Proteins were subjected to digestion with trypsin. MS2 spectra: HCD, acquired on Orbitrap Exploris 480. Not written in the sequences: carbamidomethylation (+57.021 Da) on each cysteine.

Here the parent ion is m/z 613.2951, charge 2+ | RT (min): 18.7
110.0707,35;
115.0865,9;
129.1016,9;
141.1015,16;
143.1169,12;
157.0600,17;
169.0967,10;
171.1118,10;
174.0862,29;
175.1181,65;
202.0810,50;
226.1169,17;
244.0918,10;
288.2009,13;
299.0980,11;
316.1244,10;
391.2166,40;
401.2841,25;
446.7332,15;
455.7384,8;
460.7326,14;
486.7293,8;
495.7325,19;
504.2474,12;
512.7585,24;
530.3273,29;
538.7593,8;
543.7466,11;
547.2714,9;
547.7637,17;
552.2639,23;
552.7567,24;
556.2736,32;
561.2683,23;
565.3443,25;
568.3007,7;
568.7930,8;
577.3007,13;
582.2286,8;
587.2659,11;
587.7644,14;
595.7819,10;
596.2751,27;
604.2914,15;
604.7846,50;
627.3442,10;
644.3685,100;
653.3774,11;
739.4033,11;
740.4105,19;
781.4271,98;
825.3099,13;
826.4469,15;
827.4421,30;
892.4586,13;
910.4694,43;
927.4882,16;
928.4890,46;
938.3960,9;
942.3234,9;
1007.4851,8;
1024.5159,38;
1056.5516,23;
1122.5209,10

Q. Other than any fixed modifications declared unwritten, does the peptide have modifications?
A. No reportable modification.

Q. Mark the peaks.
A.
imm(H): 110.0707
a(2): 174.0862
y(1): 175.1181
b(2): 202.0810
internal-NE: 244.0918
y(2): 288.2009
b(3)-NH3: 299.0980
b(3): 316.1244
y(6)^2: 391.2166
y(3): 401.2841
y(7)-H2O^2: 446.7332
y(7)^2: 455.7384
y(8)-NH3^2: 504.2474
y(8)^2: 512.7585
y(4): 530.3273
y(9)-H2O^2: 547.2714
y(9)-NH3^2: 547.7637
y(9)^2: 556.2736
b(5): 582.2286
prec-H2O^2: 604.2914
prec-NH3^2: 604.7846
y(5)-NH3: 627.3442
y(5): 644.3685
y(6): 781.4271
b(7): 825.3099
y(7)-H2O: 892.4586
y(7): 910.4694
b(8): 938.3960
y(8)-NH3: 1007.4851
y(8): 1024.5159

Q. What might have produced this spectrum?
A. NSNEHNELLR [firm, 99%]

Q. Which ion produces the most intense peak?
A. m/z 644.3685 is labelled y(5), which refers to the last 5 residues (NELLR), charge 1+.

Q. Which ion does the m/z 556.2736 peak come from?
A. m/z 556.2736 is labelled y(9)^2, which refers to the last 9 residues (SNEHNELLR), charge 2+.

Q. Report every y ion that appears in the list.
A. y1, y2, y3, y4, y5, y6, y7, y8 and y9.